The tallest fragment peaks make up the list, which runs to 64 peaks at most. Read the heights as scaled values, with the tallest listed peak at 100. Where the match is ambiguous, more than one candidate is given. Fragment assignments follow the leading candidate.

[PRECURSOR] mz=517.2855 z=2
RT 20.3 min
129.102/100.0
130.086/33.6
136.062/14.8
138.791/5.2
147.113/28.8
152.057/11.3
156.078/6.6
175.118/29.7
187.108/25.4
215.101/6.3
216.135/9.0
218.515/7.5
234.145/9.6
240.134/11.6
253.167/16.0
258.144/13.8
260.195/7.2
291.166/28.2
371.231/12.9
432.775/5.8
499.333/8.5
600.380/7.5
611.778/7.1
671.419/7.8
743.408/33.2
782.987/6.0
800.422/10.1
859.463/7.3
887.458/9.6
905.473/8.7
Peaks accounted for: 147.113 = y1, 234.145 = y2, 291.166 = y3, 905.473 = y9, 216.135 = b2, 258.144 = b5²⁺, 743.408 = b7, 800.422 = b8, 887.458 = b9, 129.102 = y1-H2O, 130.086 = y1-NH3
Candidate sequences:
1) KSIADEVGSK (80%)
2) IRTKEDGSK (10%)

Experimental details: The sample: material: conidial surface peptides (trypsin shaving); medium: potato dextrose agar. Enzymatic digestion was performed using trypsin. The mass spectrometer was Q Exactive HF.